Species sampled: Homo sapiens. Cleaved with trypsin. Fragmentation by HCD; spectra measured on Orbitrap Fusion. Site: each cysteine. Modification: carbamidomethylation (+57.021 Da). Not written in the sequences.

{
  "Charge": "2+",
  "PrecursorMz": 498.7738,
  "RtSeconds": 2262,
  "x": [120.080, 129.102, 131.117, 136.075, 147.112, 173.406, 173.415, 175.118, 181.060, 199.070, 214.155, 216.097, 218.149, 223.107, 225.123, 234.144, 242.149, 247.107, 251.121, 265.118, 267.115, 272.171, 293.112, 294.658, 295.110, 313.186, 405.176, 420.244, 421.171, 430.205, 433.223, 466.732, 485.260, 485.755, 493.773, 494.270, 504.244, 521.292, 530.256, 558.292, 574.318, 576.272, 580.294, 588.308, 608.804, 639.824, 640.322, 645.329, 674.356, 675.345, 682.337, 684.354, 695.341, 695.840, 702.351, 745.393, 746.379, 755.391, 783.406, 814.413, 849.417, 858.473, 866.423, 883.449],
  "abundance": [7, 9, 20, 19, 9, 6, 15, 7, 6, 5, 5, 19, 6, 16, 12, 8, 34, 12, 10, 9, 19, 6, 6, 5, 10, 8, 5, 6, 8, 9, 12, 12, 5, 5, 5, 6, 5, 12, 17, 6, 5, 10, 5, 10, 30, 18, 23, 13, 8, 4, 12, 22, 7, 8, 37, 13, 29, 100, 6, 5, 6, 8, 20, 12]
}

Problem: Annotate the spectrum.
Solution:
- y1 +K, 147.112
- y2 +S, 234.144
- y4 +SV, 420.244
- y5 +T, 521.292
- y6 +Y, 684.354
- y7 +A, 755.391
- y8 +Q, 883.449
- b2 +LQ, 242.149
- b3 +A, 313.186
- y1-H2O, 129.102
- y8-NH3, 866.423
- y8-H2O^2, 433.223
- b2-NH3, 225.123
- b7-H2O, 745.393
- a2, 214.155
- imm. Y, 136.075

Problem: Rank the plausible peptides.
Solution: LQAYTSVSK
Conf.: 99%

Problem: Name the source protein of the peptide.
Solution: Nck-associated protein 1 (NCKAP1, Q9Y2A7), residues 493 to 501.

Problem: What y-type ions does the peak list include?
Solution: y1, y2, y4, y5, y6, y7 and y8.

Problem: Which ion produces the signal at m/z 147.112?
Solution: The peak at m/z 147.112 is y1: the last residue (K), charge 1+.

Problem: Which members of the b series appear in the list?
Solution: b2 and b3.